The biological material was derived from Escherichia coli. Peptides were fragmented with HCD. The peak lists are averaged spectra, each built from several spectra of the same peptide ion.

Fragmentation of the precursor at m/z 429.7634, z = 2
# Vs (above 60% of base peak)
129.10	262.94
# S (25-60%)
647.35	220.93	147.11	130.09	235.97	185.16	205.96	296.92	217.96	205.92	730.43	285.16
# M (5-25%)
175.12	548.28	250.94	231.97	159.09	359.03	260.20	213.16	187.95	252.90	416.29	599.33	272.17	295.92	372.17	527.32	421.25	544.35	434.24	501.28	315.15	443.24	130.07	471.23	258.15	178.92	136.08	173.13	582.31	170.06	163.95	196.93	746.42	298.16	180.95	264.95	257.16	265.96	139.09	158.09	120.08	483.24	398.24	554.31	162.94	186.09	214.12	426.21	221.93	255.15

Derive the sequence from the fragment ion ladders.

Precursor m/z 429.7634 at 2+ works out to 857.512 Da neutral mass.

y series read C-terminus first; origin at water plus a proton (19.018):
y1 147.11: +128.09 = K
y2 260.20: +113.09 = L/I
y(n) 416.29: +156.09 = a gap that could be R, or G + V
y(n) 544.35: +128.06 = Q
y(n) 730.43: +186.08 = W
The gap from the last y ion to the whole peptide (MH+) is 128.09, which corresponds to K

b series, reading in from the N-terminus, initial value a proton (1.007):
b(n) 443.24: +442.23 = a stretch of undetermined residues
b(n) 599.33: +156.09 = a gap that could be R, or G + V
Subtracting water and the last b ion from MH+: 241.18 = a gap that could be K + L/I

The steps fix KWQ[gap 156.09]LK, where a mass stands for residues that they leave open. Leu and Ile weigh the same, so both are written L.

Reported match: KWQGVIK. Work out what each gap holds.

156.09: GV, 156.090 by calculation
The whole peptide comes to 857.512 Da, against 857.512 measured.

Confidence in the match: 99%
Assigned peaks: 129.10 [y1-H2O]; 147.11 [y1]; 130.09 [y1-NH3]; 730.43 [y6]; 285.16 [int. QGV]; 159.09 [imm(W)]; 260.20 [y2]; 416.29 [y4]; 599.33 [b5]; 372.17 [int. WQG]; 527.32 [y5-NH3]; 421.25 [precursor-NH3²⁺]; 544.35 [y5]; 443.24 [b3]; 471.23 [int. WQGV]; 582.31 [b5-NH3]; 298.16 [b2-NH3]; 483.24 [b4-NH3]; 398.24 [int. QGVI]; 426.21 [b3-NH3]